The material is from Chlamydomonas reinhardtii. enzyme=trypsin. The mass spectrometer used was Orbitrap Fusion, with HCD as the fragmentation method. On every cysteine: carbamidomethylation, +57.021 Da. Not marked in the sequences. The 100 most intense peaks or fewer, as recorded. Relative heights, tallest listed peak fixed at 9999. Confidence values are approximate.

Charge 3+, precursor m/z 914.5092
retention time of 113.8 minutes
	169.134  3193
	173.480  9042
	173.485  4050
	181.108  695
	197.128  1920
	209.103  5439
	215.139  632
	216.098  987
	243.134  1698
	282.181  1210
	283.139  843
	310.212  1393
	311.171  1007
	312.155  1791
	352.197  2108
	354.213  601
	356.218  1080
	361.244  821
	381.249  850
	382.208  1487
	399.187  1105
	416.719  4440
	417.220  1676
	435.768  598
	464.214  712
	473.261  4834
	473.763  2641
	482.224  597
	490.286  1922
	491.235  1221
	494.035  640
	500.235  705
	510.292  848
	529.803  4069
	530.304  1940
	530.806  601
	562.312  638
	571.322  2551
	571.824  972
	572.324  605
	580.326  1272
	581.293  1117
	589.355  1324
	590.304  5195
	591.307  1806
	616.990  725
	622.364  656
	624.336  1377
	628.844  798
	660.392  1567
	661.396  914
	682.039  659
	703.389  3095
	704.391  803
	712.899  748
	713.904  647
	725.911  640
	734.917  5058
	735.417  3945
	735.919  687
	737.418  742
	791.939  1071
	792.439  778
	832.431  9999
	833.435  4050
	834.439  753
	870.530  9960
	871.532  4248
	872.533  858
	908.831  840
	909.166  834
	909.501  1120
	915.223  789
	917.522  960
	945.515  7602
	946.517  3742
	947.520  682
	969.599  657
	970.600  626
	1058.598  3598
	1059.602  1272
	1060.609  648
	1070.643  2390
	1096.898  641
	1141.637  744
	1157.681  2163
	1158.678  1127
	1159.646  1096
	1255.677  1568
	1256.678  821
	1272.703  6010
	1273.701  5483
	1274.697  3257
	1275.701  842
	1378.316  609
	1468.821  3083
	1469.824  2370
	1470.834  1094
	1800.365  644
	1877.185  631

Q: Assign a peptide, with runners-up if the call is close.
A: HAPNAVLEIITNPVN(+0.98)STVPIAVETLK
Confidence: secure

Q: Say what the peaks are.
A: 169.134 int PV-CO; 181.108 a2; 197.128 int PV; 209.103 b2; 215.139 int IT; 216.098 int TN; 243.134 int LE; 282.181 int PIA; 283.139 int APN; 310.212 int VPI; 311.171 int NPV; 312.155 int PVN(+0.98); 352.197 b7++; 356.218 int LEI; 361.244 y3; 381.249 int VPIA; 382.208 int PNAV; 399.187 int PVN(+0.98)S; 416.719 b8++; 417.220 b8++ iso1; 435.768 y8++; 473.261 b9++; 473.763 b9++ iso1; 490.286 y4; 491.235 b5; 500.235 int PVN(+0.98)ST; 510.292 int PIAVE; 529.803 b10++; 530.304 b10++ iso1; 530.806 b10++ iso2; 562.312 a6; 571.322 b11-H2O++; 571.824 b11-H2O++ iso1; 572.324 b11-H2O++ iso2; 580.326 b11++; 589.355 y5; 590.304 b6; 591.307 b6 iso1; 624.336 int PNAVLE; 660.392 y6; 661.396 y6 iso1; 703.389 b7; 704.391 b7 iso1; 725.911 y14-H2O++; 734.917 y14++; 735.417 y14++ iso1; 735.919 y14++ iso2; 791.939 y15++; 792.439 y15++ iso1; 832.431 b8; 833.435 b8 iso1; 834.439 b8 iso2; 870.530 y8; 871.532 y8 iso1; 872.533 y8 iso2; 908.831 prec-NH3+++; 909.166 prec-NH3+++ iso1; 909.501 prec-NH3+++ iso2; 917.522 a9; 945.515 b9; 946.517 b9 iso1; 947.520 b9 iso2; 969.599 y9; 970.600 y9 iso1; 1058.598 b10; 1059.602 b10 iso1; 1060.609 b10 iso2; 1070.643 y10; 1141.637 b11-H2O; 1157.681 y11; 1158.678 y11 iso1; 1159.646 b11; 1255.677 b12-H2O; 1256.678 b12-H2O iso1; 1272.703 y12; 1273.701 y12 iso1; 1274.697 y12 iso2; 1275.701 y12 iso3; 1468.821 y14; 1469.824 y14 iso1; 1470.834 y14 iso2

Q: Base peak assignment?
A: The ion b8 accounts for m/z 832.431: the first 8 residues (HAPNAVLE), charge 1+.

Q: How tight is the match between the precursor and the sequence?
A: With a calculated m/z of 914.5076, the error comes to +1.7 ppm.